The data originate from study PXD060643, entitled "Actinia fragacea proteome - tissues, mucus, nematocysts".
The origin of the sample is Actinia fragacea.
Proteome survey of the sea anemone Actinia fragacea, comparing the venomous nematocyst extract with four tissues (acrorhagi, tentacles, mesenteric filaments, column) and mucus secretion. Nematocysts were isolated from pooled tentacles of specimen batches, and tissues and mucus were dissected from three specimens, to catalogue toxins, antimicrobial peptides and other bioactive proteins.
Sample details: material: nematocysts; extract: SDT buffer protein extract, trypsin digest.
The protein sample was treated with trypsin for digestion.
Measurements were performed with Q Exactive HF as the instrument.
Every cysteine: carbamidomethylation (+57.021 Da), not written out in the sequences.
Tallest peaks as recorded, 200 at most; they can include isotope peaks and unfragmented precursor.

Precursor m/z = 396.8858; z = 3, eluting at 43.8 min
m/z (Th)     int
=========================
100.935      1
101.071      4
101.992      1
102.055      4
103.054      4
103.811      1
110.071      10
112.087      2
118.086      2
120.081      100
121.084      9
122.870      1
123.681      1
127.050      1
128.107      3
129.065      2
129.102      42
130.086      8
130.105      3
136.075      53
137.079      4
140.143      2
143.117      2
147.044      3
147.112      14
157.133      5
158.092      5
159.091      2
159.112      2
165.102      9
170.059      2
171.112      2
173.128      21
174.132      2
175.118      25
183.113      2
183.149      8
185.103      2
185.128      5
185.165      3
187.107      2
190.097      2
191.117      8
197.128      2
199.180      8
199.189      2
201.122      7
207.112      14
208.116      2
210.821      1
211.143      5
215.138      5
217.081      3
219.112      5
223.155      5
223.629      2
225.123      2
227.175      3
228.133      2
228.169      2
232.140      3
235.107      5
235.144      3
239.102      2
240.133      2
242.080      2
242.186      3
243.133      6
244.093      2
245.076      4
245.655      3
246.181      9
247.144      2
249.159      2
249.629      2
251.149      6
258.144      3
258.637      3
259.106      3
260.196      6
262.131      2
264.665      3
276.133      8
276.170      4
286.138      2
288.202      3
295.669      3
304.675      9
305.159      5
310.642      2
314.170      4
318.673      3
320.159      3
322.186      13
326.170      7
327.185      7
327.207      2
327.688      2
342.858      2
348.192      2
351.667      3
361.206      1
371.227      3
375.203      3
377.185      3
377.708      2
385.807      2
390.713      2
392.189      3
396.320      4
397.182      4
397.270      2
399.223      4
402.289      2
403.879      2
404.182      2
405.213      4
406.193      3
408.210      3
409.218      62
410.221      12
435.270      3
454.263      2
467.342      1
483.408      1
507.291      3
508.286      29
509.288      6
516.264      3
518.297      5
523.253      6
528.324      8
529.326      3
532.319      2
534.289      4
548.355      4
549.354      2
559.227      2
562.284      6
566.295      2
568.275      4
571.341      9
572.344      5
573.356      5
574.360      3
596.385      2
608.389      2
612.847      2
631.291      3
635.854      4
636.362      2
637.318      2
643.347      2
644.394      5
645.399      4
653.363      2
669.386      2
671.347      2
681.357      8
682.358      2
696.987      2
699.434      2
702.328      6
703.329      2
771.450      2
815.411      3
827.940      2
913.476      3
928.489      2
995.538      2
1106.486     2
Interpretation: FKELYVSFR
Probability correct: 0.99
Formula: C58H85N13O14 | Theoretical neutral mass: 1187.6339 Da | Mass error: +1.4 ppm | Explained intensity: 45% | Cleavages seen: 7 of 8 | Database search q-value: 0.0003 | From protein: ADP/ATP translocase (LOC116300298, A0A6P8I8U9) | Protein positions: 231-239 | Precursor neutral mass: 1187.636 Da
Matched peaks: imm(E) at 102.055, imm(R-NH3) at 112.087, imm(F) at 120.081, imm(F) 13C at 121.084, imm(Y) at 136.075, imm(Y) 13C at 137.079, y1-NH3 at 158.092, int(VS-CO) at 159.112, y1 at 175.118, int(VS) at 187.107, int(SF-CO) at 207.112, int(SF-CO) 13C at 208.116, int(EL-CO) at 215.138, int(EL-H2O) at 225.123, int(SF) at 235.107, int(KE-H2O) at 240.133, int(EL) at 243.133, int(KE) at 258.144, b2 at 276.170, y2-NH3 at 305.159, y2 at 322.186, int(KEL) at 371.227, b6++ at 390.713, y3-NH3 at 392.189, b3 at 405.213, int(ELY) at 406.193, y3 at 409.218, y3 13C at 410.221, y4 at 508.286, y4 13C at 509.288, b4 at 518.297, int(KELY) at 534.289, a5 at 653.363, y5 at 671.347, b5 at 681.357, b5 13C at 682.358, y7 at 913.476